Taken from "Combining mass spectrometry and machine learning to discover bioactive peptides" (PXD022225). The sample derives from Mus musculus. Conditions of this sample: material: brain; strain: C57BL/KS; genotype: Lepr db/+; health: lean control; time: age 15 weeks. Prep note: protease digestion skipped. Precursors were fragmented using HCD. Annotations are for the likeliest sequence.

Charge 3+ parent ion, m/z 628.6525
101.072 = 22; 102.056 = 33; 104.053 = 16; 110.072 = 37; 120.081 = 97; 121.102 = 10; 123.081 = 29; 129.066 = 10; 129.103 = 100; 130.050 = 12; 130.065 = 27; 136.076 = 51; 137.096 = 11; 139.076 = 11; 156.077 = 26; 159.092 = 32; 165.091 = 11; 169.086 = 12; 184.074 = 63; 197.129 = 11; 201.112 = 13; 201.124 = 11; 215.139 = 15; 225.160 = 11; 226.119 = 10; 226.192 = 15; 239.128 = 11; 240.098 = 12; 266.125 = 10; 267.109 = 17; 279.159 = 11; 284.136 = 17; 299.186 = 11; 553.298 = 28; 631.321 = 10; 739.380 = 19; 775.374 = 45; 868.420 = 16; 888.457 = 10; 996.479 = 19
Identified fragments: 120.081 is imm F | 775.374 is y(7) | 110.072 is imm H | 102.056 is imm E | 159.092 is imm W | 553.298 is b(5) | 156.077 is y(1) | 101.072 is imm Q | 739.380 is b(6) | 996.479 is b(8) | 267.109 is y(2)-NH3 | 284.136 is y(2) | 868.420 is b(7) | 266.125 is y(2)-H2O | 888.457 is y(8) | 631.321 is y(5)
Best match: (ac)-GDKPIWEQIGSSFIQH (confident)
Modified residues: acetylation on the N-terminus | Chemical formula: C86H126N22O26 | Explained intensity: 47% | Residues whose order the peaks leave open: G1-I5, G10-S11, S12-I14